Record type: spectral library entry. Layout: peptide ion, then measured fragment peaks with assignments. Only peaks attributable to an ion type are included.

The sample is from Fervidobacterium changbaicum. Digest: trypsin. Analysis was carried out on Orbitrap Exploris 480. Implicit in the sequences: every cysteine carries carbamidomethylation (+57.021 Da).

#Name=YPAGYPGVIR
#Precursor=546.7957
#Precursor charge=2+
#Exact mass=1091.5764
mz, Intensity, Ion
136.076, 694, immonium Y
141.102, 274, int PA-28
169.097, 238, int PA
175.119, 123, y1
226.118, 213, int PAG
233.129, 200, a2
254.149, 46, int PGV
261.124, 179, b2
271.178, 78, y5^2+
332.161, 32, b3
352.706, 33, y6^2+
361.186, 287, a4
389.182, 144, b4
444.295, 78, y4
465.265, 296, y9^2+
524.326, 65, y5-17
541.345, 831, y5
704.409, 94, y6
761.428, 643, y7
832.466, 999, y8
929.522, 224, y9
Assignment confidence: 99%